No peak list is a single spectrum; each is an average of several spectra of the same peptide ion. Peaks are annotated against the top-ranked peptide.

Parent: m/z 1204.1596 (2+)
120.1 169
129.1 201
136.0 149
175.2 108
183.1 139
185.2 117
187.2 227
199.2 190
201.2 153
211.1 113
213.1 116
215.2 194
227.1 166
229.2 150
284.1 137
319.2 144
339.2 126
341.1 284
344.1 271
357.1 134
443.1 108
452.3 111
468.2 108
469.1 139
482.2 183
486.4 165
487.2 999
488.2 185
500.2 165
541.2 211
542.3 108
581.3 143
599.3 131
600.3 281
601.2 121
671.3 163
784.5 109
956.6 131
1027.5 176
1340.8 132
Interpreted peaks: y3 +DGK 319.2; y5 +PA 487.2; y6 +L 600.3; y7 +A 671.3; y8 +L 784.5; y10 +TA 956.6; y11 +A 1027.5; y14 +SLL 1340.8; b2 +TL 215.2; b3 +E 344.1; b4 +V 443.1; b5 +G 500.2; b6 +V 599.3; y1-H2O 129.1; y5-H2O 469.1; b5-H2O 482.2; b6-H2O 581.3; a2 or y2-NH3 187.2; imm F 120.1; imm Y 136.0; y5 isotope 488.2; y6 isotope 601.2
Best hit: TLEVGVFTGYSLLATALALPADGK
Match probability: 99%
Modified residues: none | Chemical formula: C111H179N25O34 | Calculated mass: 2406.3046 Da | Backbone bonds with an ion: 13 of 23 | Residues the ladder does not order: T1-L2, F7-Y10, S11-L13, T15-A16, P20-A21, D22-K24

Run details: The material is from Zea mays. Tandem mass spectra were obtained by HCD. Fragment masses are of low resolution, good to about 0.5 m/z.